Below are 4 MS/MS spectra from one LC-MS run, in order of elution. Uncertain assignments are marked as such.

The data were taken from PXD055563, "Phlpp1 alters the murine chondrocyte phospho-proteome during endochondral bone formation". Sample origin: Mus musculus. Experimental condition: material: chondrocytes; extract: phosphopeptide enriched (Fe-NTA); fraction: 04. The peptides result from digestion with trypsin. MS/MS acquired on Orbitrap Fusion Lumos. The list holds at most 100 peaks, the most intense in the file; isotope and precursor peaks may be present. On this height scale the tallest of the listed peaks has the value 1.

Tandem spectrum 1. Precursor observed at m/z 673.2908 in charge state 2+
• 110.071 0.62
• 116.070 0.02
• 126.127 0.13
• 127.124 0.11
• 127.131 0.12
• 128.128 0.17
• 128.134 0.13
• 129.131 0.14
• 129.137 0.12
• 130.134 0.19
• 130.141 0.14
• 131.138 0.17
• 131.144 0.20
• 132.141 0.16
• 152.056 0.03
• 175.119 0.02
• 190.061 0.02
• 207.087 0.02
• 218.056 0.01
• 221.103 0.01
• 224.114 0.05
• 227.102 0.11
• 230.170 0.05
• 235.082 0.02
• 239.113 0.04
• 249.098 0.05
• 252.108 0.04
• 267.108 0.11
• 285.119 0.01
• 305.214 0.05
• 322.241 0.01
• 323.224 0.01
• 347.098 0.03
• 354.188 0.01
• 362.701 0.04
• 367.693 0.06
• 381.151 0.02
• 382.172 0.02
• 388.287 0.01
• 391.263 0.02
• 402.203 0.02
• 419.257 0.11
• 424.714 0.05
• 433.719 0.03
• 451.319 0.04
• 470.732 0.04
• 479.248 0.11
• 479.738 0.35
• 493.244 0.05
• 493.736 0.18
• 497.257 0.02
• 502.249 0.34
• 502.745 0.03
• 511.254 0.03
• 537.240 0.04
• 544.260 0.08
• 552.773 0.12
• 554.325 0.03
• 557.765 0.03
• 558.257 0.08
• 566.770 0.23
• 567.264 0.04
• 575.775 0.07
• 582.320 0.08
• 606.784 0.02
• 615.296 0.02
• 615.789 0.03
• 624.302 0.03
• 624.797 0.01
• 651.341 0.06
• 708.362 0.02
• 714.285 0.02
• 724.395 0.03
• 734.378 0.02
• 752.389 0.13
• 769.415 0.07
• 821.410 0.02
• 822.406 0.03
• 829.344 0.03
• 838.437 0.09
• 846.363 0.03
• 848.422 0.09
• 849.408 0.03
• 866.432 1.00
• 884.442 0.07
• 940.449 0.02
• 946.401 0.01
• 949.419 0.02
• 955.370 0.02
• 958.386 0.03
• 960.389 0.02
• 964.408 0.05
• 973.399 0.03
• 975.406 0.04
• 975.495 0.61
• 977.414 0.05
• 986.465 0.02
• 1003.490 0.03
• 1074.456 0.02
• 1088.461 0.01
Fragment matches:
m/z 116.070: y1 +P
m/z 382.172: y3 +HE
m/z 419.257: b1 +[TMTpro]-N
m/z 582.320: b2 +Y
m/z 964.408: b5 +S[Phospho]TN
m/z 227.102: y2-H2O
m/z 829.344: y7-H3PO4
m/z 651.341: b3-H3PO4
m/z 752.389: b4-H3PO4
m/z 866.432: b5-H3PO4
m/z 946.401: b5-H2O
m/z 1003.490: b6-H3PO4
m/z 502.249: b6-H3PO4(2+)
m/z 566.770: b7-H3PO4(2+)
m/z 391.263: a1
m/z 554.325: a2
m/z 624.302: prec-H3PO4(2+)
m/z 224.114: internal NH-CO
m/z 239.113: internal HE-CO
m/z 249.098: internal HE-H2O
m/z 252.108: internal NH
m/z 267.108: internal HE
m/z 381.151: internal NHE
m/z 110.071: imm(H)
m/z 305.214: intact tag
m/z 126.127: reporter ion
m/z 127.124: reporter ion
m/z 127.131: reporter ion
m/z 128.128: reporter ion
m/z 128.134: reporter ion
m/z 129.131: reporter ion
m/z 129.137: reporter ion
m/z 130.134: reporter ion
m/z 130.141: reporter ion
m/z 131.138: reporter ion
m/z 131.144: reporter ion
m/z 132.141: reporter ion
m/z 624.797: prec-H3PO4(2+) 13C
Candidate peptides:
1. [TMTpro]-NYS[Phospho]TNHEP [85%]
2. [TMTpro]-NYST[Phospho]NHEP [15%]
Localization is not certain.
Mods: a TMTpro tag on the N-terminus and phosphorylation on S3
Elemental formula: C48[13C]7H82N13[15N]2O22P
Matched intensity: 61%
Neutral mass: 1344.567 Da
Order not shown by the fragments: S3-N5, H6-E7

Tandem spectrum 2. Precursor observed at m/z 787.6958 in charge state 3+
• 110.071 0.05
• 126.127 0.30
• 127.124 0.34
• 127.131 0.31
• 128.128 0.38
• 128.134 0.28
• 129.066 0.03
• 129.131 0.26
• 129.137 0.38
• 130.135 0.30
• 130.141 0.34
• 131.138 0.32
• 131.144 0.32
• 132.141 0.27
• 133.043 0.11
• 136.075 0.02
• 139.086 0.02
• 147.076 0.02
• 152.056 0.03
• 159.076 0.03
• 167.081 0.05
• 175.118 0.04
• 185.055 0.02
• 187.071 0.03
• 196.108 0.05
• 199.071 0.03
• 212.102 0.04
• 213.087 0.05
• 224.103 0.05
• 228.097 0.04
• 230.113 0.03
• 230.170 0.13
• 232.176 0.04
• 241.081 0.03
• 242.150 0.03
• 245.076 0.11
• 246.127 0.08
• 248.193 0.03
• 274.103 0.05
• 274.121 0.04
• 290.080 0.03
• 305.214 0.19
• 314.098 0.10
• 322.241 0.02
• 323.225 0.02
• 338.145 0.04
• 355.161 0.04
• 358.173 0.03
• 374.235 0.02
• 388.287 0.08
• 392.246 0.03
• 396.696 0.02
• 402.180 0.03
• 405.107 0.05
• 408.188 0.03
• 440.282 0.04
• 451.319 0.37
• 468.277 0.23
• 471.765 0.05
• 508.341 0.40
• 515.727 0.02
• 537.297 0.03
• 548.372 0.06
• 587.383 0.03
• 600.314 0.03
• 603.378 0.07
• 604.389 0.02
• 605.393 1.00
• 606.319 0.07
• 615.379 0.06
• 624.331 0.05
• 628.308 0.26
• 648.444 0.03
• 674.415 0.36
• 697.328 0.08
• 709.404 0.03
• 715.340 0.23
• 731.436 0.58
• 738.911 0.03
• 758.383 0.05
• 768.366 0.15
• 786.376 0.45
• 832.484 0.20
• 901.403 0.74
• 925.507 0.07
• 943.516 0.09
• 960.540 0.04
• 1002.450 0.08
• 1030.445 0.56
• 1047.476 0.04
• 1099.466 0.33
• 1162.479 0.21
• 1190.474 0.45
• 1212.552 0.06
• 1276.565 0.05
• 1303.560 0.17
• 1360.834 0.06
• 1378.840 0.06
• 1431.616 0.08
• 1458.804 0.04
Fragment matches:
m/z 451.319: y1 +K[TMTpro]
m/z 508.341: y2 +G
m/z 605.393: y3 +P
m/z 468.277: b1 +[TMTpro]-Y
m/z 628.308: b2 +C[Carbamidomethyl]
m/z 715.340: b3 +S
m/z 901.403: b5 +AD
m/z 1030.445: b6 +E
m/z 1190.474: b7 +C[Carbamidomethyl]
m/z 1303.560: b8 +L
m/z 1431.616: b9 +Q
m/z 587.383: y3-H2O
m/z 674.415: y4-H3PO4
m/z 731.436: y5-H3PO4
m/z 832.484: y6-H3PO4
m/z 960.540: y7-H3PO4
m/z 697.328: b3-H2O
m/z 768.366: b4-H2O
m/z 440.282: a1
m/z 600.314: a2
m/z 1002.450: a6
m/z 1162.479: a7
m/z 159.076: internal SA
m/z 187.071: internal AD
m/z 212.102: internal QT-H2O
m/z 230.113: internal QT
m/z 242.150: internal LQ
m/z 245.076: internal DE
m/z 246.127: internal C[Carbamidomethyl]L-CO
m/z 274.103: internal SAD
m/z 274.121: internal C[Carbamidomethyl]L
m/z 290.080: internal EC[Carbamidomethyl]
m/z 402.180: internal C[Carbamidomethyl]LQ
m/z 405.107: internal DEC[Carbamidomethyl]
m/z 133.043: imm(C(cam))
m/z 136.075: imm(Y)
m/z 305.214: intact tag
m/z 126.127: reporter ion
m/z 127.124: reporter ion
m/z 127.131: reporter ion
m/z 128.128: reporter ion
m/z 128.134: reporter ion
m/z 129.131: reporter ion
m/z 129.137: reporter ion
m/z 130.135: reporter ion
m/z 130.141: reporter ion
m/z 131.138: reporter ion
m/z 131.144: reporter ion
m/z 132.141: reporter ion
Candidate peptides:
1. [TMTpro]-YC[Carbamidomethyl]SADEC[Carbamidomethyl]LQTGS[Phospho]PGK[TMTpro] [99%]
Mods: a TMTpro tag on the N-terminus, carbamidomethylation on C2, carbamidomethylation on C7, phosphorylation on S12 and a TMTpro tag on K15
Elemental formula: C83[13C]14H156N21[15N]4O36PS2
Matched intensity: 78%
Organism: Mus musculus
Neutral mass: 2360.066 Da
Order not shown by the fragments: A4-D5, T10-S12

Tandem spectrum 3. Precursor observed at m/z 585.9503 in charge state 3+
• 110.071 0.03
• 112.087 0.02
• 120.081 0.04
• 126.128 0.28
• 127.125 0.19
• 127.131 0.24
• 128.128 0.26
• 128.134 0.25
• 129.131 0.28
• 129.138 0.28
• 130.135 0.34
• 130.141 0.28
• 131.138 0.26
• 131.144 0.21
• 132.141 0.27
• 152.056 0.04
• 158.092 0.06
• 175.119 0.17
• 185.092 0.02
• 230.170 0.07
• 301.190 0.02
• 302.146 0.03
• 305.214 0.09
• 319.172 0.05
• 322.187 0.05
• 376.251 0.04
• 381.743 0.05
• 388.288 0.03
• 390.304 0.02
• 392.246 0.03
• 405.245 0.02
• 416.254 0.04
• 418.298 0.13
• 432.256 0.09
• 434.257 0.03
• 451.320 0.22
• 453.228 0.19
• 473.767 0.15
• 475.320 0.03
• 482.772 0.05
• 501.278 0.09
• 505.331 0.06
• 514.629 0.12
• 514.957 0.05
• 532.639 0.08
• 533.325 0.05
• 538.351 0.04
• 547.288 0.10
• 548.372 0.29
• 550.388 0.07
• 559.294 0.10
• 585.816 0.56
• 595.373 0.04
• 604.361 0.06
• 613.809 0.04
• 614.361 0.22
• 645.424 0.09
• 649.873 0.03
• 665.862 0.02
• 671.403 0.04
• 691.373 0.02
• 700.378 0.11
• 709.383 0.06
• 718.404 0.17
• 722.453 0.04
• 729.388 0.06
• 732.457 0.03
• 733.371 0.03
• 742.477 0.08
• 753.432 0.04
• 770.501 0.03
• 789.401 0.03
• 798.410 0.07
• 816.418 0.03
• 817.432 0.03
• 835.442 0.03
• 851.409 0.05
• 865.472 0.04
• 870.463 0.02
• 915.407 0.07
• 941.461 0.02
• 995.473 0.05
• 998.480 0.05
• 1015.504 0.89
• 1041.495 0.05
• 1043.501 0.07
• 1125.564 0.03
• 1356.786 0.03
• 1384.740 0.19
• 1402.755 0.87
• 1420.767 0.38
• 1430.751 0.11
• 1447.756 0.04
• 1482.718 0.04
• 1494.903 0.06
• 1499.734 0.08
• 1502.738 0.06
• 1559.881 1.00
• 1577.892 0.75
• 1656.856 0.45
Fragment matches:
m/z 175.119: y1 +R
m/z 319.172: y3 +GS
m/z 432.256: y4 +L
m/z 418.298: b1 +[TMTpro]-L
m/z 505.331: b2 +S
m/z 381.743: b4(2+) +TR
m/z 158.092: y1-NH3
m/z 302.146: y3-NH3
m/z 501.278: y5-H3PO4
m/z 614.361: y6-H3PO4
m/z 729.388: y7-H3PO4
m/z 416.254: b5-H3PO4(2+)
m/z 473.767: b6-H3PO4(2+)
m/z 613.809: b8-H3PO4(2+)
m/z 390.304: a1
m/z 112.087: imm(R-NH3)
m/z 305.214: intact tag
m/z 126.128: reporter ion
m/z 127.125: reporter ion
m/z 127.131: reporter ion
m/z 128.128: reporter ion
m/z 128.134: reporter ion
m/z 129.131: reporter ion
m/z 129.138: reporter ion
m/z 130.135: reporter ion
m/z 130.141: reporter ion
m/z 131.138: reporter ion
m/z 131.144: reporter ion
m/z 132.141: reporter ion
Candidate peptides:
1. [TMTpro]-LSTRS[Phospho]DLS[Phospho]LGSR [75%]
2. [TMTpro]-LST[Phospho]RSDLS[Phospho]LGSR [15%]
Localization is not certain.
Organism: Mus musculus
Neutral mass: 1754.829 Da

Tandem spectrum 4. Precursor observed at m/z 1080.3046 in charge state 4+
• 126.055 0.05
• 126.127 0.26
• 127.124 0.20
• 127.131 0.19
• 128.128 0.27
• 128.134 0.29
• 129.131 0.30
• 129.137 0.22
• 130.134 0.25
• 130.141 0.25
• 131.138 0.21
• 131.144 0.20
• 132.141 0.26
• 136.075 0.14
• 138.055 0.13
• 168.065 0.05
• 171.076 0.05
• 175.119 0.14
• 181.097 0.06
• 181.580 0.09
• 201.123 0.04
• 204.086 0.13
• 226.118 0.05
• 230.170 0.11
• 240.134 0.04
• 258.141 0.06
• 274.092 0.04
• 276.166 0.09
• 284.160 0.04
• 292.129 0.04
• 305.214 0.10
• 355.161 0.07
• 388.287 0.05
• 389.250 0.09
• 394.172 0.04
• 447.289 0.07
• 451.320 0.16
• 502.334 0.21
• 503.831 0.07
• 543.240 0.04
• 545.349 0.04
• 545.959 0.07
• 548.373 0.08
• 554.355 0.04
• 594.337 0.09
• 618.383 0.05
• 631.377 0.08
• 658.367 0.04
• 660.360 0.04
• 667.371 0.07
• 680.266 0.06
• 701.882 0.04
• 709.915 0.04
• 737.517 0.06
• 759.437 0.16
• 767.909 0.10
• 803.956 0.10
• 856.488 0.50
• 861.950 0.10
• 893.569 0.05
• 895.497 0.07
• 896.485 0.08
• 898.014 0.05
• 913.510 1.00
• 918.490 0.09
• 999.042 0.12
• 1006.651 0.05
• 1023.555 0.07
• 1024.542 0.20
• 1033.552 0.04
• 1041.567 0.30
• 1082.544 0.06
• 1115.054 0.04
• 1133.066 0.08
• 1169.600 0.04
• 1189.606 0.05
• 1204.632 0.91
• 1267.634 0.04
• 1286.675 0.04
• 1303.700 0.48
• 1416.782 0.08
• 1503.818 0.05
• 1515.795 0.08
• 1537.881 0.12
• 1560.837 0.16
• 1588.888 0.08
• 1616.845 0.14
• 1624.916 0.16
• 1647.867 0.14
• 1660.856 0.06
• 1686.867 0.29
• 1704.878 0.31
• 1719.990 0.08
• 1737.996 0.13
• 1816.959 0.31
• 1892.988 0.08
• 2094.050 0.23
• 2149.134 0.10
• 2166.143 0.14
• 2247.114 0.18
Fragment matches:
m/z 175.119: y1 +R
m/z 276.166: y2 +T
m/z 389.250: y3 +L
m/z 502.334: y4 +L
m/z 631.377: y5 +E
m/z 759.437: y7 +GA
m/z 856.488: y8 +P
m/z 913.510: y9 +G
m/z 1041.567: y10 +Q
m/z 1204.632: y11 +Y
m/z 1303.700: y12 +V
m/z 1416.782: y13 +L
m/z 1503.818: y14 +S
m/z 1560.837: y15 +G
m/z 1647.867: y16 +S
m/z 737.517: b1 +[TMTpro]-K[TMTpro]
m/z 667.371: b6(2+)
m/z 767.909: b8(2+) +SN
m/z 861.950: b10(2+) +TS
m/z 918.490: b11(2+) +L
m/z 1892.988: b12 +G
m/z 895.497: y9-H2O
m/z 896.485: y9-NH3
m/z 1023.555: y10-H2O
m/z 1024.542: y10-NH3
m/z 1286.675: y12-NH3
m/z 893.569: b3-H3PO4
m/z 447.289: b3-H3PO4(2+)
m/z 1006.651: b4-H3PO4
m/z 503.831: b4-H3PO4(2+)
m/z 554.355: b5-H3PO4(2+)
m/z 594.337: b5-H2O(2+)
m/z 618.383: b6-H3PO4(2+)
m/z 658.367: b6-H2O(2+)
m/z 701.882: b7-H2O(2+)
m/z 1537.881: b9-H3PO4
m/z 1624.916: b10-H3PO4
m/z 1704.878: b10-H2O
m/z 1737.996: b11-H3PO4
m/z 898.014: b12-H3PO4(2+)
m/z 999.042: b14-H3PO4(2+)
m/z 1082.544: b15-H2O(2+)
m/z 1133.066: b16-H2O(2+)
m/z 1189.606: b17-H2O(2+)
m/z 201.123: internal SL
m/z 226.118: internal PGA
m/z 292.129: internal YQ
m/z 355.161: internal PGAE
m/z 136.075: imm(Y)
m/z 305.214: intact tag
m/z 126.127: reporter ion
m/z 127.124: reporter ion
m/z 127.131: reporter ion
m/z 128.128: reporter ion
m/z 128.134: reporter ion
m/z 129.131: reporter ion
m/z 129.137: reporter ion
m/z 130.134: reporter ion
m/z 130.141: reporter ion
m/z 131.138: reporter ion
m/z 131.144: reporter ion
m/z 132.141: reporter ion
Candidate peptides:
1. [TMTpro]-K[TMTpro]SS[Phospho]LTQSNTSLGSDSTLSSTSGSLVYQGPGAELLTR [60%]
2. [TMTpro]-K[TMTpro]S[Phospho]SLTQSNTSLGSDSTLSSTSGSLVYQGPGAELLTR [40%]
Localization is not certain.
Organism: Mus musculus
Neutral mass: 4317.189 Da